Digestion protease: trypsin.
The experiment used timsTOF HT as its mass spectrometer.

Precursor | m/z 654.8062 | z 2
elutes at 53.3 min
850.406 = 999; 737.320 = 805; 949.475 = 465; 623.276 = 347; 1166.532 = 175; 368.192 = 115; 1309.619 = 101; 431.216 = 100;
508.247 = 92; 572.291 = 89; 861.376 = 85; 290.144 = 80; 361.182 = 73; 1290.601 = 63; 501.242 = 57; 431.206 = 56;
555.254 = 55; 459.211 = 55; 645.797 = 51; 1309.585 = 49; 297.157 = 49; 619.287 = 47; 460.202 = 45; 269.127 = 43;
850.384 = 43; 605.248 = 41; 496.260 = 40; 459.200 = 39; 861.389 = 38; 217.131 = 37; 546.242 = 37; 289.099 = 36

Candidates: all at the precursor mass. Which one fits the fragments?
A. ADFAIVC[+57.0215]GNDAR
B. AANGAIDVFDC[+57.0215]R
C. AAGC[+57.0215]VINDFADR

It's C: AAGC[+57.0215]VINDFADR.

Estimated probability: 99%
Peak labels: y2 290.144, y3 361.182, y4 508.247, y5 623.276, y6 737.320, y7 850.406, y8 949.475, y9++ 555.254, y10 1166.532, y11++ 619.287, b5 459.200, b6 572.291, y9-H2O++ 546.242, a5 431.206, precursor-H2O++ 645.797